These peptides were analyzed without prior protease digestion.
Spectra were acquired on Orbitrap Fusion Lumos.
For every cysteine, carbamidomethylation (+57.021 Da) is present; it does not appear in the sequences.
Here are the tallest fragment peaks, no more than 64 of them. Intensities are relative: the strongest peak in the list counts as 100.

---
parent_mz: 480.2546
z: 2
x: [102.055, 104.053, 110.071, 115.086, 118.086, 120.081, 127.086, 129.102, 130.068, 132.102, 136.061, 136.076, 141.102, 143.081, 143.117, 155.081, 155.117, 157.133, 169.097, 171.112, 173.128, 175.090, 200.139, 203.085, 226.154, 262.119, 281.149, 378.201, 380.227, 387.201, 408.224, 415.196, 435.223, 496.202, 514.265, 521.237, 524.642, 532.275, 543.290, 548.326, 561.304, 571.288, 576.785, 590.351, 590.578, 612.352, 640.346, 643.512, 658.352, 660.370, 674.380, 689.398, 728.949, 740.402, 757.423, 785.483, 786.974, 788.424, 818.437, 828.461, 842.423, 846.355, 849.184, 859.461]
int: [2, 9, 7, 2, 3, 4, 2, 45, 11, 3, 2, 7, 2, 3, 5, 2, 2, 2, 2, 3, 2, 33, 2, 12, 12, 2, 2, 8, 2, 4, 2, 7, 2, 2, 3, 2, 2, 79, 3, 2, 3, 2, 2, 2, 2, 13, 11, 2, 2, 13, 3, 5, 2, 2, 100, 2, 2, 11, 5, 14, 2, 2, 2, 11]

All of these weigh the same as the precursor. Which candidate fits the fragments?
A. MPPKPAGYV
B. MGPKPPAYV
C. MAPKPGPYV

Candidate C, MAPKPGPYV. Matched b and y ions by option: 4 for A, 5 for B and 10 for C.

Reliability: 99%
Fragment matches: 104.05 = imm. M, 118.09 = y1, 127.09 = int. PG-CO, 136.08 = imm. Y, 141.10 = int. AP-CO, 155.08 = int. PG, 169.10 = int. AP, 175.09 = a2, 203.09 = b2, 226.15 = int. PK, 281.15 = y2, 378.20 = y3, 380.23 = int. PKPG, 415.20 = int. PGPY, 435.22 = y4, 532.28 = y5, 640.35 = int. PKPGPY, 660.37 = y6, 740.40 = y7-NH3, 757.42 = y7, 828.46 = y8, 842.42 = b8